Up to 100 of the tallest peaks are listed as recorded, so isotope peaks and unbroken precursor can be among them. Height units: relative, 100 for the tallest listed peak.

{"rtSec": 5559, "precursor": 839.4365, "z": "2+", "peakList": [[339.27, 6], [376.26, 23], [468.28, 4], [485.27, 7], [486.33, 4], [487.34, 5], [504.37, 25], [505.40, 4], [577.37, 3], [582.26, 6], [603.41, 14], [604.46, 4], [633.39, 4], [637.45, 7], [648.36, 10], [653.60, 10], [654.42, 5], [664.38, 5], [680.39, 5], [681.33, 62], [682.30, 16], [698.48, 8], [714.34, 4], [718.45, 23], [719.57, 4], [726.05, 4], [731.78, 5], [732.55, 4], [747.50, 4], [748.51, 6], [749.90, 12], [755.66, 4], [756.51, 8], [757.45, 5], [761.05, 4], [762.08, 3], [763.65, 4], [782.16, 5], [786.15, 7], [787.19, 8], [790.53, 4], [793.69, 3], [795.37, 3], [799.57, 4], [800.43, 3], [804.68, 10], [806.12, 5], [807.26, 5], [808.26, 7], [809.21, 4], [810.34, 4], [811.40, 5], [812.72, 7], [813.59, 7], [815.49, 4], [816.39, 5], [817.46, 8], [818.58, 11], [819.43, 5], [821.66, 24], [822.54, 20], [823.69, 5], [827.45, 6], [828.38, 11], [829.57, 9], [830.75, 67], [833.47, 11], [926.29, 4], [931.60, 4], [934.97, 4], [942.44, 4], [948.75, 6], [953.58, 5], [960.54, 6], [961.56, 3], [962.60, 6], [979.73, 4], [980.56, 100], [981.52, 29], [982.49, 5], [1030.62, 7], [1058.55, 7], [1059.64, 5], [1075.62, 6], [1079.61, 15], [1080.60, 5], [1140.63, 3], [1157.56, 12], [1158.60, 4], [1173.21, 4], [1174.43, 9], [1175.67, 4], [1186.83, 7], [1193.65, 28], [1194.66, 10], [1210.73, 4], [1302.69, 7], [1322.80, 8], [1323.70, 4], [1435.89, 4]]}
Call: QNLENVFDDVQK(+229.16) [99%]
Modified residues: a TMT 6/10/11-plex tag on K12
Formula: C70[13C]4H117N18[15N]O25
Explained intensity: 61%
Cleavages seen: 8 of 11
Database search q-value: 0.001
Protein match: Golgin subfamily A member 4 (GOLGA4, Q13439)
Organism: Homo sapiens
Stretches of unproven order: Q1-E4
Annotated peaks: 980.56 = y6; 830.75 = prec-18^2+; 681.33 = b6-17; 981.52 = y6 M+1; 1193.65 = y8; 504.37 = y2; 376.26 = y1; 718.45 = y4; 682.30 = b6-17 M+1; 1079.61 = y7; 603.41 = y3; 1157.56 = b10-17; 833.47 = y5; 828.38 = b7-17; 1194.66 = y8 M+1; 1174.43 = b10; 698.48 = b6; 817.46 = a7; 485.27 = b4; 1058.55 = b9-17; 1302.69 = b11; 962.60 = y6-18; 827.45 = b7-18; 339.27 = b3-17; 960.54 = b8; 582.26 = b5-17; 1075.62 = b9; 1080.60 = y7 M+1; 680.39 = b6-18; 1059.64 = b9-17 M+1; 487.34 = y2-17; 1158.60 = b10-17 M+1; 815.49 = y5-18; 719.57 = y4 M+1; 942.44 = b8-18; 505.40 = y2 M+1; 468.28 = b4-17; 604.46 = y3 M+1; 961.56 = b8 M+1

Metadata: The origin of the sample is Homo sapiens. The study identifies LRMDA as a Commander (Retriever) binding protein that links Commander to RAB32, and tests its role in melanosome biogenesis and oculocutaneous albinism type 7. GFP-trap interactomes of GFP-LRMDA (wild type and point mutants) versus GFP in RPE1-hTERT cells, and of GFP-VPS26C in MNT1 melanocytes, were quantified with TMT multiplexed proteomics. GFP-trap pulldowns from stably transduced cells; on-bead reduction, alkylation, trypsin digestion; TMT 10plex/TMTpro16 labelling, pooling, high-pH RP fractionation; nano-LC Orbitrap Fusion SPS-MS3 data-dependent acquisition; Proteome Discoverer quantification. Experimental condition: material: GFP-trap pulldown from cultured cells; treatment: GFP-trap pull-down; method: TMT 10plex, high-pH fractionated, SPS-MS3, Proteome Discoverer result file. Digestion of the proteins employed trypsin. Fragmented using CID. Fragments were measured at unit resolution, so match them within 0.5 m/z.